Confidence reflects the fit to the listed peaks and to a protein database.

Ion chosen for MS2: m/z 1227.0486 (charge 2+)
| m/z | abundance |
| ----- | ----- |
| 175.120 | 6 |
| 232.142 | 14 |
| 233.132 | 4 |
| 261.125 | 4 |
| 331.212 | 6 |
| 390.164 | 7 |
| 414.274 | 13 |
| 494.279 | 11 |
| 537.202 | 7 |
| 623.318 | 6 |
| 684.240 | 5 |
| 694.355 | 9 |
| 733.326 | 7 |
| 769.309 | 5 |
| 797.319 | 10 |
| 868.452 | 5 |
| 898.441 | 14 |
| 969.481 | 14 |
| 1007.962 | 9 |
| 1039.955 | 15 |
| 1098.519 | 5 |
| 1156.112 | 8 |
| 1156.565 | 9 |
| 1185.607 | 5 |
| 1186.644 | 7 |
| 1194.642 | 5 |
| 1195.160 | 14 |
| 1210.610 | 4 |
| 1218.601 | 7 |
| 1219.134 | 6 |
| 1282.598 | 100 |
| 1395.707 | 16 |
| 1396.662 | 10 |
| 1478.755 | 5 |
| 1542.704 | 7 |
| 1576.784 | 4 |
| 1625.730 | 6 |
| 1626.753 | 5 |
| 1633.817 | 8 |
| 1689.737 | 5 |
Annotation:
ion	m/z
y12+	1282.598
y13+	1395.707
y18++	1039.955
y8+	898.441
y2+	232.142
y9+	969.481
y4+	494.279
int. PYEM[Oxidation]M[Oxidation]L	797.319
y6+	694.355
y18-CH4SO++	1007.962
int. PYE	390.164
y14+	1542.704
int. PYEM[Oxidation]	537.202
y5+	623.318
y1+	175.120
y3+	331.212
y10+	1098.519
y15+	1689.737
int. PYEM[Oxidation]M[Oxidation]	684.240
int. PY	261.125
Likeliest peptide: DTASPYEM[Oxidation]M[Oxidation]LPSEAGFAEYVGR
ID confidence: secure
Other candidates: none in contention
Formula: C106H157N25O38S2; Backbone bonds with an ion: 14 of 21; Protein match: Thiosulfate sulfurtransferase (TST, Q16762); Position in protein: 66-87; Protein's organism: Homo sapiens; Neutral mass: 2452.083 Da; Order not shown by the fragments: D1-S4, P5-E7, P11-S12, G15-F16

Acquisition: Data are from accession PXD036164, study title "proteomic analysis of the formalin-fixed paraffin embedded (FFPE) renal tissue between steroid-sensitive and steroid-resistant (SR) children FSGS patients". Taxonomy: Homo sapiens. The peptides come from proteins digested with trypsin. Precursors were fragmented using HCD; instrument: Q Exactive HF.